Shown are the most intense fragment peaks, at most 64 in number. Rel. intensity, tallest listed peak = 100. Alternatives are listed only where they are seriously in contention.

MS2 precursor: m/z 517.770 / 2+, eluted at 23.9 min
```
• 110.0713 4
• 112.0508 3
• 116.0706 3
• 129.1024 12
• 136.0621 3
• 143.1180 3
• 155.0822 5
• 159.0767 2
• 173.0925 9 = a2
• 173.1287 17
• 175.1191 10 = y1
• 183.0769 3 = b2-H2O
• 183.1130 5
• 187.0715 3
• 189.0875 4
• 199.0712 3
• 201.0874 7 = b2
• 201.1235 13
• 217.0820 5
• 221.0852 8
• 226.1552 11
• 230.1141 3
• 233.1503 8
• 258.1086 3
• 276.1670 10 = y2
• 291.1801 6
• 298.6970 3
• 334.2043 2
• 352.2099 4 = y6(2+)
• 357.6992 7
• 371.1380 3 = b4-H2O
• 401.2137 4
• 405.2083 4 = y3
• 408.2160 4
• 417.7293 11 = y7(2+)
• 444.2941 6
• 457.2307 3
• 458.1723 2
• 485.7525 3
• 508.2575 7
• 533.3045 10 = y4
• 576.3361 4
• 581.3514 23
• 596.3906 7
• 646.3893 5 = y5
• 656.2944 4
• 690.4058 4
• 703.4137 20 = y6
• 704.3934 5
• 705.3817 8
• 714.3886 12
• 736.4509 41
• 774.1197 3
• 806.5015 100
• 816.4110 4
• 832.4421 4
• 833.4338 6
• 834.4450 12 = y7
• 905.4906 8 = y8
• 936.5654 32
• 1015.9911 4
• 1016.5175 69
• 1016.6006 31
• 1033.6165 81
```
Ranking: {"EAMGIKETR": "very high"}
Modified residues: none | Formula: C42H75N13O15S | Calculated monoisotopic mass: 1033.5226 Da | Source protein: Large ribosomal subunit protein uL24m (MRPL24, Q96A35) | Protein positions: 200-208 | Organism: Homo sapiens | Order taken from the database: none

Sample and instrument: The sample was taken from Homo sapiens. The peptides under study were measured in the absence of a protease digestion step. Spectrometer: Orbitrap Ascend.